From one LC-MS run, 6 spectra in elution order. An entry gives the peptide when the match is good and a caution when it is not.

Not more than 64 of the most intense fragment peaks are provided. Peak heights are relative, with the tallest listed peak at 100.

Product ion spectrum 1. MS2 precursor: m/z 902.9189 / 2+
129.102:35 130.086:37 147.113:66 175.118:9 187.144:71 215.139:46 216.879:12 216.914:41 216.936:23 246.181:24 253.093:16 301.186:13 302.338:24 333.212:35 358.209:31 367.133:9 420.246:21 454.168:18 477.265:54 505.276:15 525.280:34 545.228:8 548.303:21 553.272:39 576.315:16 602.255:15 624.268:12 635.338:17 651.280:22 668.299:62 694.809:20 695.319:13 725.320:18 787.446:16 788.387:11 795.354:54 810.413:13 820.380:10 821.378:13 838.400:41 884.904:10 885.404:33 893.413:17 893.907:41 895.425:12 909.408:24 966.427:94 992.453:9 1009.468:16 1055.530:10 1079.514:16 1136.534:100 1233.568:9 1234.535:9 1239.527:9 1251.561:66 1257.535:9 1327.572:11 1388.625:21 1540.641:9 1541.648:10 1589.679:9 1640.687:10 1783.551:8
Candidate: TLSNHDGLGNC(cam)SAGSSVK via the M+1 peak, probability 99%
Calculated mass: 1802.8217 Da
Ion assignments:
  129.102 y1-H2O
  130.086 y1-NH3
  147.113 y1
  187.144 a2
  215.139 b2
  246.181 y2
  253.093 HD internal
  333.212 y3
  367.133 NHD internal
  420.246 y4
  454.168 SNHD internal
  477.265 y5
  525.280 a5
  548.303 y6
  553.272 b5
  635.338 y7
  668.299 b6
  694.809 y14++
  725.320 b7
  810.413 a8
  821.378 b8-NH3
  838.400 b8
  893.413 p-H2O++
  893.907 p-NH3++
  895.425 b9
  909.408 y9
  966.427 y10
  1009.468 b10
  1079.514 y11
  1136.534 y12
  1234.535 y13-NH3
  1251.561 y13
  1327.572 b13
  1388.625 y14
  1540.641 b16-H2O
  1541.648 b16-H2O isotope
  1640.687 b17-NH3

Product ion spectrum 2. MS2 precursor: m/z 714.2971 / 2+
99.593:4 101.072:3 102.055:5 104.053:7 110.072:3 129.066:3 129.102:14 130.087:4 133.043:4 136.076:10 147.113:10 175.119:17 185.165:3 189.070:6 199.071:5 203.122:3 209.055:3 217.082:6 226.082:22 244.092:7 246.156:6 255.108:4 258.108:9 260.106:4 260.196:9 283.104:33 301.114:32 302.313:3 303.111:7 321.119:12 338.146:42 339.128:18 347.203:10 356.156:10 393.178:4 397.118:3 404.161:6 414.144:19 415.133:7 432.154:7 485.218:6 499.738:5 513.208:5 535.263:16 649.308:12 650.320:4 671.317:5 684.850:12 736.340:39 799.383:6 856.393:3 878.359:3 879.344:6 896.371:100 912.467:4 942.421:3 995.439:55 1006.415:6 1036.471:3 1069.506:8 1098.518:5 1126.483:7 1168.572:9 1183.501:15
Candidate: ENGMVC(cam)SNGMTAR via the M+1 peak, probability 99%
Calculated mass: 1425.5799 Da
Ion assignments:
  102.055 a1
  104.053 immonium M
  133.043 immonium C(cam)
  175.119 y1
  189.070 GM internal
  226.082 b2-H2O
  244.092 b2
  246.156 y2
  260.106 VC(cam) internal
  283.104 b3-H2O
  301.114 b3
  303.111 NGM internal
  347.203 y3
  404.161 a4
  414.144 b4-H2O
  432.154 b4
  513.208 b5-H2O
  535.263 y5
  649.308 y6
  736.340 y7
  878.359 y8-H2O
  879.344 y8-NH3
  896.371 y8
  995.439 y9
  1126.483 y10
  1183.501 y11

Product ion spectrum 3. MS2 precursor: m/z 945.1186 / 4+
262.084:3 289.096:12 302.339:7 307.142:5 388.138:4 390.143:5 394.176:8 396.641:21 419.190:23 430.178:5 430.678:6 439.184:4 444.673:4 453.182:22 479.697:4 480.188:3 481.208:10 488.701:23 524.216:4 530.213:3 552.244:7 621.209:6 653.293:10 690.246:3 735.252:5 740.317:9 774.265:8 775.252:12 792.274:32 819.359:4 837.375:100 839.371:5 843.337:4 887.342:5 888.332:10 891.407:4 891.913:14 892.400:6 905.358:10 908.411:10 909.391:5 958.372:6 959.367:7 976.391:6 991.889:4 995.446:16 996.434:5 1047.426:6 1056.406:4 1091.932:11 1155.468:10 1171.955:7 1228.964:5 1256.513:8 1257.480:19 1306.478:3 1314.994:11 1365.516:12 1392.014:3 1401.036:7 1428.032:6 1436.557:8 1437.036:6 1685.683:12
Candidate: C(cam)QTC(cam)ANGLAATDGNC(cam)AEC(cam)HPTC(cam)ATC(cam)SAPSTASSC(cam)K via the M+1 peak, probability 99%
Calculated mass: 3775.4518 Da
Ion assignments:
  262.084 TC(cam) internal
  289.096 b2
  307.142 y2
  390.143 b3
  394.176 y3
  419.190 y8++
  430.178 PTC(cam)A internal
  481.208 y4
  552.244 y5
  621.209 b5
  653.293 y6
  735.252 b6
  740.317 y7
  774.265 b7-H2O
  775.252 b7-NH3
  792.274 b7
  819.359 y8-H2O
  837.375 y8
  843.337 y16++
  887.342 b8-H2O
  888.332 b8-NH3
  905.358 b8
  908.411 y9
  958.372 b9-H2O
  959.367 b9-NH3
  976.391 b9
  991.889 y18++
  995.446 y10
  1047.426 b10
  1056.406 y19++
  1091.932 y20++
  1155.468 y11
  1171.955 y21++
  1228.964 y22++
  1256.513 y12
  1257.480 y23++
  1306.478 y24-NH3++
  1314.994 y24++
  1365.516 y25++
  1392.014 y26-H2O++
  1401.036 y26++
  1428.032 y27-NH3++
  1436.557 y27++
  1685.683 y16

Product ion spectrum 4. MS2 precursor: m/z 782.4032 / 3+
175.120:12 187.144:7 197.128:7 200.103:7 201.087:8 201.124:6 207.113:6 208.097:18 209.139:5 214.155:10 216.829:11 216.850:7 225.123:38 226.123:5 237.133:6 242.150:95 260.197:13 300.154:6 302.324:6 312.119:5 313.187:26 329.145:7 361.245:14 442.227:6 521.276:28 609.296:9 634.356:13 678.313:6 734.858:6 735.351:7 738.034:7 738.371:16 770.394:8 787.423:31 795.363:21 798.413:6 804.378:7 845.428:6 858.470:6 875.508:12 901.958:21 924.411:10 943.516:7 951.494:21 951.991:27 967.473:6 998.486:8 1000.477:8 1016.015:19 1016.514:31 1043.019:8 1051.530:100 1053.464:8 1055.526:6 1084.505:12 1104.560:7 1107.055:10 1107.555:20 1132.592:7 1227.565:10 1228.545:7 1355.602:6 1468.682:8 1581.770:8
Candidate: LQAEVNDLRAENDQLLC(cam)TLK via the M+2 peak, probability 99%
Calculated mass: 2342.1900 Da
Ion assignments:
  200.103 QA internal
  201.087 AE internal
  214.155 a2
  225.123 b2-NH3
  242.150 b2
  260.197 y2
  300.154 AEV internal
  313.187 b3
  329.145 QAE internal
  361.245 y3
  442.227 b4
  521.276 y4
  634.356 y5
  734.858 b13++
  787.423 y13++
  858.470 y7-NH3
  875.508 y7
  901.958 y15++
  951.494 y16++
  951.991 y16++ isotope
  1016.015 y17++
  1016.514 y17++ isotope
  1043.019 y18-NH3++
  1051.530 y18++
  1104.560 y9
  1107.055 y19-NH3++
  1107.555 y19-NH3++ isotope

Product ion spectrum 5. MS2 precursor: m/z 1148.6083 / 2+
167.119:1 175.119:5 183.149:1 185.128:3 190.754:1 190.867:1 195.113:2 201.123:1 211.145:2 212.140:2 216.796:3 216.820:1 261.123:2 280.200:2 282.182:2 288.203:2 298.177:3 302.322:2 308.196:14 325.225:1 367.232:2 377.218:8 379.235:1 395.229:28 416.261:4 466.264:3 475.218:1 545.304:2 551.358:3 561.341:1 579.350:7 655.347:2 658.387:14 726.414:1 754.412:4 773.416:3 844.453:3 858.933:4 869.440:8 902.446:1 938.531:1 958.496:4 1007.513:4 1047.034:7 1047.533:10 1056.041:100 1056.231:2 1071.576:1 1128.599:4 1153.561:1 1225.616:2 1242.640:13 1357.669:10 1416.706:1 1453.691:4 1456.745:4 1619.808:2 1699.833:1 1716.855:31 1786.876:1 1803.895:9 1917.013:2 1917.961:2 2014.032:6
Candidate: ALPPLSPYVDNGLNADLEQLR via the M+1 peak, probability 99%
Calculated mass: 2294.1907 Da
Ion assignments:
  167.119 b2-H2O
  175.119 y1
  183.149 LP-CO internal
  185.128 b2
  195.113 PP internal
  201.123 LS internal
  211.145 LP internal
  261.123 PY internal
  282.182 b3
  288.203 y2
  298.177 PLS internal
  308.196 LPP internal
  379.235 b4
  395.229 PPLS internal
  416.261 y3
  475.218 PYVD internal
  545.304 y4
  551.358 a6
  561.341 b6-H2O
  579.350 b6
  655.347 PPLSPY internal
  658.387 y5
  773.416 y6
  844.453 y7
  858.933 y15++
  902.446 y16++
  938.531 b9
  958.496 y8
  1007.513 y18++
  1047.034 y19-H2O++
  1047.533 y19-NH3++
  1056.041 y19++
  1071.576 y9
  1128.599 y10
  1225.616 y11-NH3
  1242.640 y11
  1357.669 y12
  1456.745 y13
  1619.808 y14
  1699.833 y15-NH3
  1716.855 y15
  1786.876 y16-NH3
  1803.895 y16
  2014.032 y18

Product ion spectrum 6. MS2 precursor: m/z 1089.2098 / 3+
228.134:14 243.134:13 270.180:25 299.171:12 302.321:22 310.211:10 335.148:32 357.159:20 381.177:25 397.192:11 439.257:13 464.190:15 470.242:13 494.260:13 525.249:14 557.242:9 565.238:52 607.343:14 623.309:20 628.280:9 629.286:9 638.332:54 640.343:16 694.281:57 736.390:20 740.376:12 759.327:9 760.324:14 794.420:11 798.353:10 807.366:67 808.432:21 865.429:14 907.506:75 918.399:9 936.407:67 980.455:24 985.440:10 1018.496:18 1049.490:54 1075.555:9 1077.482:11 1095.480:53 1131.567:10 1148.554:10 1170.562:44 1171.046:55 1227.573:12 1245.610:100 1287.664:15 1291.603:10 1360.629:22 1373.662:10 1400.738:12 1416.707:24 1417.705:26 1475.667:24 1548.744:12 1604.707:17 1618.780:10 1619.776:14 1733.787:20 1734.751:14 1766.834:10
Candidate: AVVPAPM(ox)QLPPADILEEDDPVLEIETEC(cam)R via the M+3 peak, probability 60%; or AVVPAPMQLP(ox)PADILEEDDPVLEIETEC(cam)R via the M+3 peak, probability 20%; or AVVPAPMQLPP(ox)ADILEEDDPVLEIETEC(cam)R via the M+3 peak, probability 20%
The peaks do not settle the modification site.
Ion assignments, taking the likeliest candidate:
  243.134 LE internal
  270.180 b3
  310.211 PVL internal
  335.148 y2
  381.177 PPAD internal
  439.257 PVLE internal
  464.190 y3
  494.260 PPADI internal
  525.249 y8++
  565.238 y4
  607.343 PPADIL internal
  623.309 y10++
  694.281 y5
  807.366 y6
  918.399 y7-H2O
  936.407 y7
  980.455 y16++
  1049.490 y8
  1148.554 y9
  1245.610 y10
  1360.629 y11
  1475.667 y12
  1604.707 y13

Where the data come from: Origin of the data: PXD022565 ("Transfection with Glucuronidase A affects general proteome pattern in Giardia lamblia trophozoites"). The sample analysed here came from Giardia duodenalis assemblage B. Recorded for this sample: strain: WBC6; material: trophozoites; genotype: wild type (untransfected); medium: modified TYI-S-33. Proteolysis: trypsin. Fragmentation was carried out by HCD, with Q Exactive HF as the instrument.